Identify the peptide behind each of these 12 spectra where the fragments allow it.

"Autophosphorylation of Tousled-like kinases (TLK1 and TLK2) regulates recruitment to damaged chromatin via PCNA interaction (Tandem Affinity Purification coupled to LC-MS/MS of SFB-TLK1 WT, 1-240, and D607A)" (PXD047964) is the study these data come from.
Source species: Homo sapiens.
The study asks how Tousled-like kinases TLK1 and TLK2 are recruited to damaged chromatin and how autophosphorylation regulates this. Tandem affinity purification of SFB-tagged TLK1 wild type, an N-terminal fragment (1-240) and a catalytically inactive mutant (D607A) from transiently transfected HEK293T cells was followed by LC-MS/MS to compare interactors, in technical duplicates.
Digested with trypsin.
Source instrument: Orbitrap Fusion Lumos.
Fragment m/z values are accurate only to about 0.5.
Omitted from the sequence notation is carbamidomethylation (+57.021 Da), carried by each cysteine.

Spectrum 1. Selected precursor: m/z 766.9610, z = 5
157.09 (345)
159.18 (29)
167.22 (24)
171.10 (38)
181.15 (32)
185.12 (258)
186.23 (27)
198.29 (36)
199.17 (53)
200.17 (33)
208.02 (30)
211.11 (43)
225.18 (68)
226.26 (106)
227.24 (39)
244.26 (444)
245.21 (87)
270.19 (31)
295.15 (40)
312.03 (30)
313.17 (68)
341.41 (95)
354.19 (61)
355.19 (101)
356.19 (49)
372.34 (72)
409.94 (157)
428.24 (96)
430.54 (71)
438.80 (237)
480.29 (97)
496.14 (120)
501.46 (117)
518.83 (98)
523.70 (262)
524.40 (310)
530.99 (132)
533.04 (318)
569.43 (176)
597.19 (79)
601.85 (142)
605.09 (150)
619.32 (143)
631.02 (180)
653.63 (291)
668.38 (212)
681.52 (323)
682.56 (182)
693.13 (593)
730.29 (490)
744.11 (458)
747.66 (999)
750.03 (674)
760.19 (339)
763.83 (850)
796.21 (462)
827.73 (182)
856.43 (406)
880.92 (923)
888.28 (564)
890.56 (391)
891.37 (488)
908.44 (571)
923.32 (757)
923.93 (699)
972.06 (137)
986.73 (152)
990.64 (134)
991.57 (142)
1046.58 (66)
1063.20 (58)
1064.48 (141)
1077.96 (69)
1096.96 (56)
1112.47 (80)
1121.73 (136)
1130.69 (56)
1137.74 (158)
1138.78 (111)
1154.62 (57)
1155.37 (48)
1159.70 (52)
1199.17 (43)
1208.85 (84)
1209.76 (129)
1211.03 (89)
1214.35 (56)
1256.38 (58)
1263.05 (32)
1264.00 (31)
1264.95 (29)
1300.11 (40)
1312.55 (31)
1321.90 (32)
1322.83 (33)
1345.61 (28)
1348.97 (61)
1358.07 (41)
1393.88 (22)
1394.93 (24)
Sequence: SPQN[+0.9840]S[+79.9663]HSHSTPSSSVRPNSPSPTALAFGDHPIVQPK with an M+1 precursor
Match probability: 65%
Next best: SPQNS[+79.9663]HSHSTPSSSVRPN[+0.9840]SPSPTALAFGDHPIVQPK with an M+1 precursor, probability 5%
Peak identities, taking the likeliest candidate: {"y17 2+": 888.28, "y15 2+": 796.21, "y21 3+": 744.11, "y2": 244.26, "a2": 157.09, "y6": 681.52, "b19-H3PO4 3+ or y19-H2O 3+": 653.63, "b10-H3PO4 2+": 523.70, "b2": 185.12, "y6 M+1": 682.56, "y10 2+": 569.43, "y10": 1137.74, "y11 2+": 605.09, "y9": 990.64, "y9 2+": 496.14, "y10 M+1": 1138.78, "y2-H2O": 226.26, "y3-NH3": 355.19, "b4": 428.24, "y6 2+": 341.41, "y11": 1208.85, "y3": 372.34, "b3": 313.17, "b10-H3PO4": 1046.58, "y3-H2O": 354.19, "b3-H2O": 295.15, "y12 M+1": 1322.83, "y12": 1321.90, "b25-H3PO4 2+": 1263.05, "b2-H2O": 167.22}

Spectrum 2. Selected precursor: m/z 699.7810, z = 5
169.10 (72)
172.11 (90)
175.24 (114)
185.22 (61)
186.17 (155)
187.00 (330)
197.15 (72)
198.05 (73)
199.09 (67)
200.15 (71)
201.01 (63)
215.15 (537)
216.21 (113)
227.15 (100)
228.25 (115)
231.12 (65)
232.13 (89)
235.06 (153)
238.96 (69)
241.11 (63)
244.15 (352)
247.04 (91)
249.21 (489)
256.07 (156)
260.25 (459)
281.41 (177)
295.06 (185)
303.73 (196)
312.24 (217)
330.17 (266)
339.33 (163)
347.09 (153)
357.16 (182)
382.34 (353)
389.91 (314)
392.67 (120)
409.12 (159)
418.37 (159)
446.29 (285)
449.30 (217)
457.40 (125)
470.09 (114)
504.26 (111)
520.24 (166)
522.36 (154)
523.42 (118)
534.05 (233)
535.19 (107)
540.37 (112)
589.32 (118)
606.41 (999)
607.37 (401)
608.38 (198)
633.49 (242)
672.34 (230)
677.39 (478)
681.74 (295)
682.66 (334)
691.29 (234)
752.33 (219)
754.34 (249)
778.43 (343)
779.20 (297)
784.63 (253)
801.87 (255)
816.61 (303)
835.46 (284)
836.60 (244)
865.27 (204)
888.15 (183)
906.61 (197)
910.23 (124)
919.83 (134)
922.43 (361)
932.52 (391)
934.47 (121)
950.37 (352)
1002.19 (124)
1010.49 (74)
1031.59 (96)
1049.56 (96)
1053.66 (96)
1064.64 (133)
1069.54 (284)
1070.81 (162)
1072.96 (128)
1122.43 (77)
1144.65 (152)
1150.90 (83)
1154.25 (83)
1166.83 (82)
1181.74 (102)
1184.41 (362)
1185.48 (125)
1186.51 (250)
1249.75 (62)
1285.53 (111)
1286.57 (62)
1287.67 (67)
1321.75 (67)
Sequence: YLNEIKPPIIHYDLKPGNILLVDGTACGEIK with an M+1 precursor
Match probability: 98%
Calculated monoisotopic mass: 3492.8691 Da | Share of listed intensity explained: 32% | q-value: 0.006 | Species: Homo sapiens
Peak identities: {"y5": 606.41, "a2": 249.21, "y6": 677.39, "y2": 260.25, "y5 M+1": 607.37, "y9": 950.37, "y7": 778.43, "y7 2+": 389.91, "y4": 446.29, "y8": 835.46, "b5 or y18 3+": 633.49, "y5 2+": 303.73, "b4": 520.24, "y6 2+": 339.33, "y8 2+": 418.37, "y11-H2O": 1144.65, "b15 2+": 919.83, "y5-NH3": 589.32, "b10": 1181.74, "y10": 1049.56, "b18 2+": 1053.66, "b20 2+": 1166.83}

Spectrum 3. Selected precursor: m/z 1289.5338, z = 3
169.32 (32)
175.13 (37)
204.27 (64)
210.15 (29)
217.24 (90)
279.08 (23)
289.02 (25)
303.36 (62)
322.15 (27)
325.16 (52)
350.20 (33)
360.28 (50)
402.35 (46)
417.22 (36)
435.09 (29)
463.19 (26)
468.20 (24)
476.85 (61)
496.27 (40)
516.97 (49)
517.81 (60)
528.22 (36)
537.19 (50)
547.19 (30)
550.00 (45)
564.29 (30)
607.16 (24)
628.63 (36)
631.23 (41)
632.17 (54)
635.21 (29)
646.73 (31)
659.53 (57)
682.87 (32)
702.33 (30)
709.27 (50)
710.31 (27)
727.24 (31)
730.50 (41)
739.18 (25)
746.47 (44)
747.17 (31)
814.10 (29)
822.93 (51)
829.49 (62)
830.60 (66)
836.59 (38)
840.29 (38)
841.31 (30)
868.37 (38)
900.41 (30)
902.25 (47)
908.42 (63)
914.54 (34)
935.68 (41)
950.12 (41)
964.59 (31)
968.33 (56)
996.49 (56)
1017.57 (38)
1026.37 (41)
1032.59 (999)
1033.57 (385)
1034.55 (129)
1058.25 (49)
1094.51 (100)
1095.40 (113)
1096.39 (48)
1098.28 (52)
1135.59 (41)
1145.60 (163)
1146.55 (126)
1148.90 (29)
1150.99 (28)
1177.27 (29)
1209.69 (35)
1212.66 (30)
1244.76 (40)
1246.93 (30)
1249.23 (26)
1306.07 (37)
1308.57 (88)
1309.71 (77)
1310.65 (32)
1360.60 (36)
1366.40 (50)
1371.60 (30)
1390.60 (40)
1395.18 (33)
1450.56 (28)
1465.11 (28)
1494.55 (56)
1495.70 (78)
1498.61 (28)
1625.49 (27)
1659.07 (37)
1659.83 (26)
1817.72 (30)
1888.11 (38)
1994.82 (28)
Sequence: IMDDDSYGVDGMDLTS[+79.9663]QGAGTYWYLPPECFVVGK
Match probability: 35%
Next best: IMDDDSYGVDGMDLT[+79.9663]SQGAGTYWYLPPECFVVGK, probability 30%; IMDDDS[+79.9663]YGVDGMDLTSQGAGTYWYLPPECFVVGK, probability 15%
Species: Homo sapiens
Peak identities, taking the likeliest candidate: {"y9": 1032.59, "y9 M+1": 1033.57, "y10": 1145.60, "y10 M+1": 1146.55, "b10-NH3": 1094.51, "a2": 217.24, "y11": 1308.57, "y11 M+1": 1309.71, "y2": 204.27, "y3": 303.36, "b9": 996.49, "b3": 360.28, "y4": 402.35, "y8": 935.68, "b7": 840.29}

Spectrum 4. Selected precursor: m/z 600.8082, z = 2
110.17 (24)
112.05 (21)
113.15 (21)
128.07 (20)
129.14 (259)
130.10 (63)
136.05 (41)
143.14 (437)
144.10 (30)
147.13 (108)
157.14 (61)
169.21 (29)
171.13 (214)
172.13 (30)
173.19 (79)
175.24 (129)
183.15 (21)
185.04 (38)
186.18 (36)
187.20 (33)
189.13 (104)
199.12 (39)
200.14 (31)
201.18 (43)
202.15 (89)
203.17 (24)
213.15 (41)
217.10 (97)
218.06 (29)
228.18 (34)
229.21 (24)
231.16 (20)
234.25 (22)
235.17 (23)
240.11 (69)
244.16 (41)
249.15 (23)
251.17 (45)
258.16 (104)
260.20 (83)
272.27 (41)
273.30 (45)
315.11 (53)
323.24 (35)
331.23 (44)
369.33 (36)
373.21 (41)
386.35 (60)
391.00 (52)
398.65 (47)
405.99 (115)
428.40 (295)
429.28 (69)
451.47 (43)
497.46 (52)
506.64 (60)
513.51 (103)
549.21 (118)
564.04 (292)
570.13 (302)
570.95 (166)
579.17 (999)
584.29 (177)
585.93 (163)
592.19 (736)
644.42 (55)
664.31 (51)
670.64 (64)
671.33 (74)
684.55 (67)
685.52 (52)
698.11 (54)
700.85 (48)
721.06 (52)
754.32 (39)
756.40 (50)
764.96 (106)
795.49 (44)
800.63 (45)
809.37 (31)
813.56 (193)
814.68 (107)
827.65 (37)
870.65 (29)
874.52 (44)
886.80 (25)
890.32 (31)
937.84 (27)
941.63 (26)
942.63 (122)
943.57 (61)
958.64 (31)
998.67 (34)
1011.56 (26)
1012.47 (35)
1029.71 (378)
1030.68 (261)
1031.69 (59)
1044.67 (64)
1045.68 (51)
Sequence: AVSEEQQ[+0.9840]PALK
Match probability: 40%
Next best: AVSEEQ[+0.9840]QPALK, probability 35%; AVSEEQQPALK with an M+1 precursor, probability 20%
Species: Homo sapiens
Peak identities, taking the likeliest candidate: {"parent-H2O 2+": 592.19, "a2": 143.14, "y4": 428.40, "y1-H2O": 129.14, "b2": 171.13, "y1": 147.13, "b3": 258.16, "y2": 260.20, "b3-H2O": 240.11, "y4 M+1": 429.28, "b6": 644.42, "b7-NH3": 756.40, "y3": 331.23}

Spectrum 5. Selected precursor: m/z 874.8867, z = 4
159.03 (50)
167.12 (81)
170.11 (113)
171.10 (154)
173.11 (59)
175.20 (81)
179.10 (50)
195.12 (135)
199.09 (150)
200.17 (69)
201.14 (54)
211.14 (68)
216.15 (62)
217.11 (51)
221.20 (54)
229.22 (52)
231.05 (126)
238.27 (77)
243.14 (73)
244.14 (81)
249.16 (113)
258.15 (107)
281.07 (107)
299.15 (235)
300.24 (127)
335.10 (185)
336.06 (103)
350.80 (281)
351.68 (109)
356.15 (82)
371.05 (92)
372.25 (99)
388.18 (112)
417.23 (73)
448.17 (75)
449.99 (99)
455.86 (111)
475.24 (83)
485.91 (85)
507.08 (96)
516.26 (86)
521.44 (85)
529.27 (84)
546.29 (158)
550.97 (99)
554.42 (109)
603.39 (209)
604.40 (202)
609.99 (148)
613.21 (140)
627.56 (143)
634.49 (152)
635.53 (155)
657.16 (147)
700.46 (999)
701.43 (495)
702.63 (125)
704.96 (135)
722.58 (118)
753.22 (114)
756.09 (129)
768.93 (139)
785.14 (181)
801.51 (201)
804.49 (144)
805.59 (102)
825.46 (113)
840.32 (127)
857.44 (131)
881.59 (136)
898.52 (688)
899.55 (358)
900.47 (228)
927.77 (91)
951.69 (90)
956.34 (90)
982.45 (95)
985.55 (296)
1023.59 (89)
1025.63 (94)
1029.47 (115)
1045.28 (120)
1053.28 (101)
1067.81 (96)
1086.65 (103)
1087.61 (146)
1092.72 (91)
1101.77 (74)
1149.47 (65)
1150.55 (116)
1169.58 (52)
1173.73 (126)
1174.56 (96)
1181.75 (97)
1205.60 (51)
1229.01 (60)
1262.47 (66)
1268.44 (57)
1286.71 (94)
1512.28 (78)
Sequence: NEKCHDYYTTEFLYNLYSSEGKGVFDCR with an M+1 precursor
Match probability: 50%
Next best: NEKCHDYYTTEFLYN[+0.9840]LYSSEGKGVFDCR, probability 5%
Peak identities, taking the likeliest candidate: {"y4 2+": 299.15, "y2": 335.10, "y7": 881.59, "y6": 753.22, "b3": 372.25, "y3": 449.99, "y18 2+": 1092.72, "y1": 175.20, "b2": 244.14, "a2": 216.15}

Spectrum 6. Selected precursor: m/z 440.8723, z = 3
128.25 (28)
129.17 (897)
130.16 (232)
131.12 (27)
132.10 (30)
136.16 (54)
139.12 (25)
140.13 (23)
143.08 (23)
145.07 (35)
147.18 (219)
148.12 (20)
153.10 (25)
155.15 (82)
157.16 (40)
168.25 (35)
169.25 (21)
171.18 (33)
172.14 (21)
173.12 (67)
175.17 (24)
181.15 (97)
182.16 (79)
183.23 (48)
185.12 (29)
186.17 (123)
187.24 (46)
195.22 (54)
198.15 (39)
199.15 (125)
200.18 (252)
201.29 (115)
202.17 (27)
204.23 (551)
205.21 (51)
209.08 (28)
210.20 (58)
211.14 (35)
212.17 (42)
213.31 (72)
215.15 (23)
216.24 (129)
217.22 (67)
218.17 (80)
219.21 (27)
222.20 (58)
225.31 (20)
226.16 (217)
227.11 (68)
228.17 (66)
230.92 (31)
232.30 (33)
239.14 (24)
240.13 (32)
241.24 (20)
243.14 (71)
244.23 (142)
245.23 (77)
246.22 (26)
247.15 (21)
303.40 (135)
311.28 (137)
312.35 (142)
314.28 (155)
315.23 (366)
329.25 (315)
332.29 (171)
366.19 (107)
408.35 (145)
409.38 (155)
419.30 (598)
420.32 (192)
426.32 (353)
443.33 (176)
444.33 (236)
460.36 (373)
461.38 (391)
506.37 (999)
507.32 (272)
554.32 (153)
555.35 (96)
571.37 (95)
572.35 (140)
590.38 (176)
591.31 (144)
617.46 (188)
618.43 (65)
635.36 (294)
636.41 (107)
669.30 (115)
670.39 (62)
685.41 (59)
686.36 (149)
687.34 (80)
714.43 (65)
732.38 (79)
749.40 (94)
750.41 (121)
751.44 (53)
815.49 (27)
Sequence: KAEN[+0.9840]QNESSQGK
Match probability: 40%
Next best: KAENQN[+0.9840]ESSQGK, probability 35%; KAENQ[+0.9840]NESSQGK, probability 25%
Species: Homo sapiens
Peak identities, taking the likeliest candidate: {"y5": 506.37, "y1-H2O": 129.17, "y4": 419.30, "y2": 204.23, "y3-NH3": 315.23, "b4-H2O": 426.32, "b3": 329.25, "y6": 635.36, "y5 M+1": 507.32, "b2": 200.18, "b4": 444.33, "y1": 147.18, "y4 M+1": 420.32, "y3": 332.29, "y3-H2O": 314.28, "b5-H2O": 554.32, "b6": 686.36, "b7 2+": 408.35, "b5": 572.35, "b3-H2O": 311.28, "y2-H2O": 186.17, "y6 M+1": 636.41, "y7": 749.40, "b6 M+1": 687.34, "b7": 815.49}

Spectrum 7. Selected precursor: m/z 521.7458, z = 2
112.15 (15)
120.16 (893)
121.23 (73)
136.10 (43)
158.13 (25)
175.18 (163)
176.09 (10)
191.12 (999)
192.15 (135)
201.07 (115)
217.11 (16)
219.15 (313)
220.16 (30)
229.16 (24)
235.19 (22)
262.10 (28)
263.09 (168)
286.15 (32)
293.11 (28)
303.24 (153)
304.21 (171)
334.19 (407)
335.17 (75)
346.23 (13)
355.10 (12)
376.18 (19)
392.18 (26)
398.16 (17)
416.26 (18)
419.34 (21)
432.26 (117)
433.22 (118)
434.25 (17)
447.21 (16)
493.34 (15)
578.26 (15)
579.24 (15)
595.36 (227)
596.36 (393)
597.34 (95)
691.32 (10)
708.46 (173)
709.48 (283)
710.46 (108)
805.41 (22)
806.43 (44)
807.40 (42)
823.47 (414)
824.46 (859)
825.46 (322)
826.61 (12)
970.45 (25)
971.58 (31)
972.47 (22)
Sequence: AFDLYEQ[+0.9840]R
Match probability: 95%
Calculated monoisotopic mass: 1041.4767 Da | Share of listed intensity explained: 74% | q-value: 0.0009 | Species: Homo sapiens
Peak identities: {"a2": 191.12, "imm(F)": 120.16, "y6": 824.46, "b3": 334.19, "y4": 596.36, "y6 M+1": 825.46, "b2": 219.15, "y5": 709.48, "y2": 304.21, "y1": 175.18, "y3": 433.22, "b2-H2O": 201.07, "y5 M+1": 710.46, "y4 M+1": 597.34, "y6-H2O": 806.43, "imm(Y)": 136.10, "y2-H2O": 286.15, "y7": 971.58, "y1-NH3": 158.13, "y7 M+1": 972.47, "a4": 419.34, "y3 M+1": 434.25, "y4-H2O": 578.26}

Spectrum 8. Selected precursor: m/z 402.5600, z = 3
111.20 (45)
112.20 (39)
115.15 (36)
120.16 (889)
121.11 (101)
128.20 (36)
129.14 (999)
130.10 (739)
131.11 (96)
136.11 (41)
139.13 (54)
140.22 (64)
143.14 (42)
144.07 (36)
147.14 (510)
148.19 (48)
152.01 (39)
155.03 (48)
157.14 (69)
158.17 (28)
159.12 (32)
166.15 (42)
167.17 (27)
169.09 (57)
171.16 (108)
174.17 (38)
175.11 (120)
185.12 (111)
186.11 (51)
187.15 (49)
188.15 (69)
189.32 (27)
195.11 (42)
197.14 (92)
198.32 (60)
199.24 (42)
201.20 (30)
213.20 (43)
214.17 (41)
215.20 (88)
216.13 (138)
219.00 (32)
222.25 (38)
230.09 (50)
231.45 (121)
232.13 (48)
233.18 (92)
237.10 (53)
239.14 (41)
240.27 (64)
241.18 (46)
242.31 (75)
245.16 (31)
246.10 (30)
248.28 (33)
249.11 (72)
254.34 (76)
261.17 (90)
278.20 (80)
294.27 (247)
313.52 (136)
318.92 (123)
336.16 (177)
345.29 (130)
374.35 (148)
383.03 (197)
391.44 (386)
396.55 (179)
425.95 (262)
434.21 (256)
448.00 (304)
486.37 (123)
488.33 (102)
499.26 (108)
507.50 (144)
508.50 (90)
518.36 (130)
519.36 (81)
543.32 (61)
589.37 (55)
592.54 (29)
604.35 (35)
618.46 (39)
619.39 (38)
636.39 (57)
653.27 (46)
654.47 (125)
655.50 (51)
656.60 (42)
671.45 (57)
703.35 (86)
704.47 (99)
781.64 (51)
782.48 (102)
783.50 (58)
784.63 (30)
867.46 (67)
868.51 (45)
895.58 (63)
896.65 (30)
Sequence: QKREQ[+0.9840]QLFK
Match probability: 75%
Peak identities: {"y1-H2O or b2 2+": 129.14, "imm(F)": 120.16, "y1": 147.14, "b6-H2O 2+": 391.44, "b7-H2O 2+": 448.00, "y2": 294.27, "b5 2+": 336.16, "b5": 671.45}

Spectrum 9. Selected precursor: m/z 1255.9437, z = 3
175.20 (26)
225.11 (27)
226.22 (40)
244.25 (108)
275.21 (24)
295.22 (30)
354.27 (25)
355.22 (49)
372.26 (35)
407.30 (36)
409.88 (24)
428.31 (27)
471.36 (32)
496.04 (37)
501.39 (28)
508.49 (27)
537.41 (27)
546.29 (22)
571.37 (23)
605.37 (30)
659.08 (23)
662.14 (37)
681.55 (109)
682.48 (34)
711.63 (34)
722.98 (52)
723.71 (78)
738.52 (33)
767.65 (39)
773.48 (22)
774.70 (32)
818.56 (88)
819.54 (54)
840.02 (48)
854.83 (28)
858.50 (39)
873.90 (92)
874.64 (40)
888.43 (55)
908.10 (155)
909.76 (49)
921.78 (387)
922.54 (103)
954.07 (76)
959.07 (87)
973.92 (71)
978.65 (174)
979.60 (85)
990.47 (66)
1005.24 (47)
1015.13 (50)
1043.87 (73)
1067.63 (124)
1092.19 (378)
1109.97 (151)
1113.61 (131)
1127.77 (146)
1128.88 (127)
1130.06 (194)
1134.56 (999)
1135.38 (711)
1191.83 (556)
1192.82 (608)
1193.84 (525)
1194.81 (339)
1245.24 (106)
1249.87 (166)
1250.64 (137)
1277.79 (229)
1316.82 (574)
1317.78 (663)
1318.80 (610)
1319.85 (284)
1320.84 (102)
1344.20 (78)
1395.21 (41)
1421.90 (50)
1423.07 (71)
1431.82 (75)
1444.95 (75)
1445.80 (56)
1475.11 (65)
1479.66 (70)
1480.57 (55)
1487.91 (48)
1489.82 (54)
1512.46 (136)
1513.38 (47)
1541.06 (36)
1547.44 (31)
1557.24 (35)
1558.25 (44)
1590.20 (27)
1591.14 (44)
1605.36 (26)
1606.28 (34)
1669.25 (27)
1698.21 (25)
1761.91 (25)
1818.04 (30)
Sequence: no confident match

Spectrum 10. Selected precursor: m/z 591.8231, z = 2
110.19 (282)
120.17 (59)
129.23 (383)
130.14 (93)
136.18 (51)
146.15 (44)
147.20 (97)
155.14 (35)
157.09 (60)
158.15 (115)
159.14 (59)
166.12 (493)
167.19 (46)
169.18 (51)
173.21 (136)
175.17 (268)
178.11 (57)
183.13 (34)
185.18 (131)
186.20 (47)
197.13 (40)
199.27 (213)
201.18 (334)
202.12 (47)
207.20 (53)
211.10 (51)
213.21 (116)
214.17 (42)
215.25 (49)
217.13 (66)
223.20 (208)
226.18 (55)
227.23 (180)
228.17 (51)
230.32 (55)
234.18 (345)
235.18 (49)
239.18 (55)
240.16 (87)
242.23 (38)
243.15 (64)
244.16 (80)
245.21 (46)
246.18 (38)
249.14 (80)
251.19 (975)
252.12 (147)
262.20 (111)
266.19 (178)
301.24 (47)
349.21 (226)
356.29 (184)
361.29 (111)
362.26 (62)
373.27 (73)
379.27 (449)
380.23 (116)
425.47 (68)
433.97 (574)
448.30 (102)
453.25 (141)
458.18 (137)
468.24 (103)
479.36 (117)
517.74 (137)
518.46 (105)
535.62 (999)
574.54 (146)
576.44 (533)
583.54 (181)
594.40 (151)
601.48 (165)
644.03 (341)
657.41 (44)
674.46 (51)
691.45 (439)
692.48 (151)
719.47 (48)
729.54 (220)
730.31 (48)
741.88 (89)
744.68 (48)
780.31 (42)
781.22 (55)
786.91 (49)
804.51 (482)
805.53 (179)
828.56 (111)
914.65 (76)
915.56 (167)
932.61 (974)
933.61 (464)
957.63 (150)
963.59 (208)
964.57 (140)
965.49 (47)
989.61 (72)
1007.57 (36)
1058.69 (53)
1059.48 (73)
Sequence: IHQLN[+0.9840]KSWR
Match probability: 98%
Calculated monoisotopic mass: 1181.6305 Da | Share of listed intensity explained: 43% | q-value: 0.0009 | Species: Homo sapiens
Peak identities: {"y8 2+": 535.62, "b2": 251.19, "y7": 932.61, "y4": 576.44, "y6": 804.51, "y7 M+1": 933.61, "b3": 379.27, "y5": 691.45, "imm(H)": 110.19, "y1": 175.17, "a2": 223.20, "y7-NH3": 915.56, "y5 M+1": 692.48, "b3 M+1": 380.23, "y1-NH3": 158.15, "y2 or b3-H2O": 361.29, "y3": 448.30, "y1-H2O": 157.09, "y5-NH3": 674.46}

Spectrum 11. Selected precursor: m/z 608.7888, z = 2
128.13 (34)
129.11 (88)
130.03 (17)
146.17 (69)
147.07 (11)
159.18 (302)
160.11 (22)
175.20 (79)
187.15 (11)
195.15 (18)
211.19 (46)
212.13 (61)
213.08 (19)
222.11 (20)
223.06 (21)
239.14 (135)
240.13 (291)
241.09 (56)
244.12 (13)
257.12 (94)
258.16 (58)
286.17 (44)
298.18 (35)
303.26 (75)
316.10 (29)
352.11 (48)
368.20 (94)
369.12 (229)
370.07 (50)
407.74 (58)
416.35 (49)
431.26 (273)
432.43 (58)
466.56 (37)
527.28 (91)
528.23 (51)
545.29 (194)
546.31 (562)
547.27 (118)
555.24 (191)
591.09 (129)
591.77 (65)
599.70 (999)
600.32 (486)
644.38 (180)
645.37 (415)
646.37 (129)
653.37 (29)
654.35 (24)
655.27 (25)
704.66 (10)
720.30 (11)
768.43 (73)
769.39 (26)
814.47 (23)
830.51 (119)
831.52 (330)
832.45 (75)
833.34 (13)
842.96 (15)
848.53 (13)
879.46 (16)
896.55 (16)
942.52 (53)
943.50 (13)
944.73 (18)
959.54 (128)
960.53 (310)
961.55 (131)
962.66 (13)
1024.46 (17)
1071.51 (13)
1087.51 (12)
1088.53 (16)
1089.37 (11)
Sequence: QQEWVN[+0.9840]QQR
Match probability: 80%
Peak identities: {"parent-H2O 2+": 599.70, "y4": 546.31, "y5": 645.37, "y6": 831.52, "y7": 960.53, "imm(W)": 159.18, "b2-NH3": 240.13, "y3": 431.26, "b3-NH3": 369.12, "b4-NH3": 555.24, "b2-H2O": 239.14, "y7 M+1": 961.55, "y5 M+1": 646.37, "y4 M+1": 547.27, "b2": 257.12, "b3-H2O": 368.20, "y1": 175.20, "y2": 303.26, "y6 M+1": 832.45, "b6-H2O": 768.43, "y3 M+1": 432.43, "y7-H2O": 942.52, "b3-NH3 M+1": 370.07, "y6 2+": 416.35, "y2-NH3": 286.17, "b5-H2O": 653.37, "y6-NH3": 814.47, "b8-H2O": 1024.46}

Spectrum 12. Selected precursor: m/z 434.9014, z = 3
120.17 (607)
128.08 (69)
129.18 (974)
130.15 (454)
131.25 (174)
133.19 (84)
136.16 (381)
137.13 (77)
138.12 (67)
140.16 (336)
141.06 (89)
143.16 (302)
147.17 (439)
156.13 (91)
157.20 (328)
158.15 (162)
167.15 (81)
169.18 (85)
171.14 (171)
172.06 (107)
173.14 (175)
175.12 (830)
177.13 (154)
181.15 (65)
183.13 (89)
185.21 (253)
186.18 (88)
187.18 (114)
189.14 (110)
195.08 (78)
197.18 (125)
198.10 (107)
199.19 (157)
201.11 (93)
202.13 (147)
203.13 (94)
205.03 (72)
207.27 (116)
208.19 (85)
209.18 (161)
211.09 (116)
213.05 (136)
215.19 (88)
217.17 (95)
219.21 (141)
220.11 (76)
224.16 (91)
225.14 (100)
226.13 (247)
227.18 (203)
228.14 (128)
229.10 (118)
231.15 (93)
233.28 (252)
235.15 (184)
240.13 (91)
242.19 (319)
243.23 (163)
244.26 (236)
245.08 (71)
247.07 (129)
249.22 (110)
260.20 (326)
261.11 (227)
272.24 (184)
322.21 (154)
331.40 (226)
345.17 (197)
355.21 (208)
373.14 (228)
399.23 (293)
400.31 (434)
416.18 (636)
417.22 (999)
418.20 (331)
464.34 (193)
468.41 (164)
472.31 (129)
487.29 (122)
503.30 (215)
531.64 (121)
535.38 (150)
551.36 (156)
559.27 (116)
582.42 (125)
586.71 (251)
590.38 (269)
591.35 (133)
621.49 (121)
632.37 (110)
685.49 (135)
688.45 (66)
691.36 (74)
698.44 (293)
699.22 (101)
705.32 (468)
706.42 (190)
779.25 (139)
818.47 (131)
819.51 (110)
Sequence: IQDKLN[+0.9840]SNELK
Match probability: 55%
Next best: IQDKLNSN[+0.9840]ELK, probability 35%
Species: Homo sapiens
Peak identities, taking the likeliest candidate: {"y1-H2O": 129.18, "y6": 705.32, "y1": 147.17, "y2": 260.20, "b2": 242.19, "y5": 590.38, "y4": 503.30, "y6 M+1": 706.42, "y5 M+1": 591.35, "y7": 818.47, "b2-NH3": 225.14, "b2-H2O": 224.16, "y3 2+": 195.08}